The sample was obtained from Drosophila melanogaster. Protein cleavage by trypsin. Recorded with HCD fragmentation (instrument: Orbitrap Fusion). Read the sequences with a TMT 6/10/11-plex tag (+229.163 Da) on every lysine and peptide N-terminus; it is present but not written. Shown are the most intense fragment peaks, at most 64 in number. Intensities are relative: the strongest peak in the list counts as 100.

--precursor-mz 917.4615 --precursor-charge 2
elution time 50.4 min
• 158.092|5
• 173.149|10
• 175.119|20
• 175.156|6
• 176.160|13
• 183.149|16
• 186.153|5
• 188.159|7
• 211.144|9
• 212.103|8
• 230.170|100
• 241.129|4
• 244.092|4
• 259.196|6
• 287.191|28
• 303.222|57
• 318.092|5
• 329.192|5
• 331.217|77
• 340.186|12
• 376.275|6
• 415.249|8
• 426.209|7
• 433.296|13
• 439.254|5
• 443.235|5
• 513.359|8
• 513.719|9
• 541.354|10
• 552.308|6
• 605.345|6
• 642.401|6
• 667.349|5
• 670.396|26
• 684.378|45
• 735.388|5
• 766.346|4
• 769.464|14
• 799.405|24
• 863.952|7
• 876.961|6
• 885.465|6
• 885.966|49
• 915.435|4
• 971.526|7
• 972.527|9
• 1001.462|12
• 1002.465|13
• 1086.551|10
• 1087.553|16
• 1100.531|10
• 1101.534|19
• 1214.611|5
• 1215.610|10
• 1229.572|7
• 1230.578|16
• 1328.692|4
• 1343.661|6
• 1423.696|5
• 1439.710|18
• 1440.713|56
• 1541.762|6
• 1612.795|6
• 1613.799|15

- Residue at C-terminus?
  Arginine, symbol R.

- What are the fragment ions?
  y1-NH3+	158.09
y1+	175.12
tag ion	230.17
a1+	303.22
SDD internal	318.09
y3-CH4SO+	329.19
b1+	331.22
PIE internal	340.19
PIEV internal	439.25
y4-CH4SO+	443.24
a3+	513.36
b3+	541.35
a4+	642.40
b4+	670.40
y6-CH4SO+	684.38
b5+	769.46
y7-CH4SO+	799.41
prec-CH4SO++	885.47
b7+	971.53
b7+ isotope	972.53
y9-CH4SO+	1001.46
y9-CH4SO+ isotope	1002.47
b8+	1086.55
y10-CH4SO+	1100.53
b9+	1214.61
y11-CH4SO+	1229.57
y13-CH4SO+	1439.71

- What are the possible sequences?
  TPIEVSDDQLNAM[Oxidation]R (prob. 0.99)

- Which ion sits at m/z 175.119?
  m/z 175.119 is y1+: the last residue (R), charge 1+.

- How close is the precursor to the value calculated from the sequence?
  The error is -3.1 ppm, given a calculated m/z of 917.4643.